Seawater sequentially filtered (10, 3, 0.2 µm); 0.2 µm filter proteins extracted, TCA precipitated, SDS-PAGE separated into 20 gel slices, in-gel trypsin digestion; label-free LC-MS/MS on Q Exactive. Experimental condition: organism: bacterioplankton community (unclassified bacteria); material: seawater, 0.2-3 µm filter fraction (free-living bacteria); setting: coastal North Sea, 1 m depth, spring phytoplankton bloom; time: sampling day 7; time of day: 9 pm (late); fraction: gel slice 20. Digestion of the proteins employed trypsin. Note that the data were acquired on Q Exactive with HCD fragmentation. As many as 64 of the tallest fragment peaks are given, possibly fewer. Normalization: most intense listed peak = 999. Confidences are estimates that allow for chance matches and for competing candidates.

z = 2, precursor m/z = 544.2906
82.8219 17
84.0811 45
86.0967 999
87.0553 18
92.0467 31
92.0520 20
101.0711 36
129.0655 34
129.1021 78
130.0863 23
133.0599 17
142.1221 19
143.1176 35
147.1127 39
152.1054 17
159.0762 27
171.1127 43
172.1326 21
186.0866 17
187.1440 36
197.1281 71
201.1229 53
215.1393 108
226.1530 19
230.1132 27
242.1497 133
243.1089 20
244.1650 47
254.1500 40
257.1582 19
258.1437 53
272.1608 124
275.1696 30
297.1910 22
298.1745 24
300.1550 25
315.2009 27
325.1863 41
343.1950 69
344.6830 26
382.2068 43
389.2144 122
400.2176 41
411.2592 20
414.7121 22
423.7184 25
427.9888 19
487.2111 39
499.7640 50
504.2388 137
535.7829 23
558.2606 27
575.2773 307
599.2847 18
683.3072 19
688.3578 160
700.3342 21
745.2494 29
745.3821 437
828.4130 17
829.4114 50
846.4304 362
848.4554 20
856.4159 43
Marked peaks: 147.1127 = y1; 275.1696 = y2; 389.2144 = y3; 504.2388 = y4; 575.2773 = y5; 688.3578 = y6; 344.6830 = y6^2+; 745.3821 = y7; 846.4304 = y8; 423.7184 = y8^2+; 129.0655 = b2; 242.1497 = b3; 343.1950 = b4; 400.2176 = b5; 129.1021 = y1-18; 130.0863 = y1-17; 257.1582 = y2-18; 258.1437 = y2-17; 487.2111 = y4-17; 828.4130 = y8-18; 829.4114 = y8-17; 414.7121 = y8-18^2+; 499.7640 = y10-18^2+; 325.1863 = b4-18; 382.2068 = b5-18; 101.0711 = a2; 315.2009 = a4; 143.1176 = int(GL-28); 159.0762 = int(TG); 171.1127 = int(GL); 187.1440 = int(LT-28); 197.1281 = int(LT-18); 215.1393 = int(LT); 243.1089 = int(NQ); 254.1500 = int(GLT-18); 272.1608 = int(GLT); 300.1550 = int(LAD); 84.0811 = immonium K-17; 86.0967 = immonium L/I; 87.0553 = immonium N
Candidate: AGLTGLADNQK, probability 99%
PTMs: none; Explained intensity: 87%; Backbone bonds with an ion: 9 of 10; Measured neutral mass: 1086.567 Da; Stretches of unproven order: A1-G2